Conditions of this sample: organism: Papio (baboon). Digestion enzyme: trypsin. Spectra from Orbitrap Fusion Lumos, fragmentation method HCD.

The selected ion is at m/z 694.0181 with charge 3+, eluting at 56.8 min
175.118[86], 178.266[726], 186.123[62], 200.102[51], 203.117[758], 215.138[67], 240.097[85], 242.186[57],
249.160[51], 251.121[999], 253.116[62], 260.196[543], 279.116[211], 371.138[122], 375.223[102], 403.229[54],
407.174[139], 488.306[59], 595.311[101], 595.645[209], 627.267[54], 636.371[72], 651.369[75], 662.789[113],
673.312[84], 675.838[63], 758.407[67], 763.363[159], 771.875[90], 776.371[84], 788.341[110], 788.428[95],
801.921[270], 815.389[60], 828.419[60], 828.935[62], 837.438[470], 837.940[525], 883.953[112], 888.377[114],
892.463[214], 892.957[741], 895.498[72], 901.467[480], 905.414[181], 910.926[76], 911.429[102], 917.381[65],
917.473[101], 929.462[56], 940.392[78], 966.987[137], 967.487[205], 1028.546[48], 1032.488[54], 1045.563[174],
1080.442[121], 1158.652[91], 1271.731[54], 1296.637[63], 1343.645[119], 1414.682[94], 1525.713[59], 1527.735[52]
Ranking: {"FMQASEDLLKEHYIDLK": "very strong"}
Modified residues: none
Chemical formula: C94H146N22O29S
Calculated mass: 2079.0347 Da
Explained intensity: 57%
Backbone bonds with an ion: 14 of 16
Labelled peaks: internal-QA at 200.102 | y2-H2O+ at 242.186 | a2+ at 251.121 | y2+ at 260.196 | b2+ at 279.116 | y3+ at 375.223 | b3+ at 407.174 | y4+ at 488.306 | y10++ at 636.371 | y5+ at 651.369 | y12++ at 758.407 | y6+ at 788.428 | y13++ at 801.921 | y14++ at 837.438 | y14++ isotope at 837.940 | y15-H2O++ at 892.463 | y15-NH3++ at 892.957 | y15++ at 901.467 | b15++ at 910.926 | b15++ isotope at 911.429 | y7+ at 917.473 | y16++ at 966.987 | y16++ isotope at 967.487 | y8-NH3+ at 1028.546 | y8+ at 1045.563 | y9+ at 1158.652 | y10+ at 1271.731